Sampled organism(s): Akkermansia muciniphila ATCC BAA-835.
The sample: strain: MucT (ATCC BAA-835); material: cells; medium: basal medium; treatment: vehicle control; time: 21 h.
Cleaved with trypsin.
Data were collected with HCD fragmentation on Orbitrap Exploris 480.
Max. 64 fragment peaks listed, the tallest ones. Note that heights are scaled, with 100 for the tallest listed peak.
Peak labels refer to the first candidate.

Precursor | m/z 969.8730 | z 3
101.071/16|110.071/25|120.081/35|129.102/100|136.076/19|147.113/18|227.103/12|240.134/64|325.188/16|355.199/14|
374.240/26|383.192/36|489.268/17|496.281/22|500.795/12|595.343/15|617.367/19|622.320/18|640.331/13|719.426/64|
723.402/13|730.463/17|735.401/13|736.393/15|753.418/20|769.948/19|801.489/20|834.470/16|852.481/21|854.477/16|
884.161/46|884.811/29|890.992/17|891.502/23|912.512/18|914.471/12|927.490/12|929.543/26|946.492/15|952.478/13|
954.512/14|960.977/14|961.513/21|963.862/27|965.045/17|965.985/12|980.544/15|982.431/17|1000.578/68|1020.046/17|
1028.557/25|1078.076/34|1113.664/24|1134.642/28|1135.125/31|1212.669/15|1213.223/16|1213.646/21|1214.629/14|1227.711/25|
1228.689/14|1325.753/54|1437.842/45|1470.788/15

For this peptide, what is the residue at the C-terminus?
It is lysine (K).

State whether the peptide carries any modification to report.
Modifications to report: none.

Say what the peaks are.
y_1 +K at 147.113; y_4 +AGV at 374.240; y_5 +D at 489.268; y_6 +K at 617.367; y_8 +AL at 801.489; y_9 +Q at 929.543; y_10 +A at 1000.578; y_10 2+ at 500.795; y_11 +I at 1113.664; y_12 +N at 1227.711; y_14 +PL at 1437.842; y_14 2+ at 719.426; y_15 2+ +T at 769.948; y_18 2+ +GGQ at 890.992; y_20 2+ +QF at 1028.557; y_22 2+ +IV at 1134.642; y_24 2+ +GV at 1212.669; y_26 2+ +PE at 1325.753; y_26 3+ at 884.161; b_3 +EKP at 355.199; b_6 +EGV at 640.331; b_7 +I at 753.418; b_8 +V at 852.481; b_9 +Q at 980.544; b_18 2+ at 954.512; y_1-H2O at 129.102; y_9-NH3 at 912.512; y_20-NH3 2+ at 1020.046; b_2-H2O at 240.134; b_6-H2O at 622.320; b_7-H2O at 735.401; b_7-NH3 at 736.393; b_8-H2O at 834.470; precursor-H2O 3+ at 963.862; int PE at 227.103; int PLN at 325.188; int PEGV at 383.192; int PEGVI at 496.281; int PEGVIV at 595.343; Q immonium at 101.071; F immonium at 120.081

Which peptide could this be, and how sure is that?
#1 EKPEGVIVQFGGQTPLNIAQALKDAGVK (confidence 99%)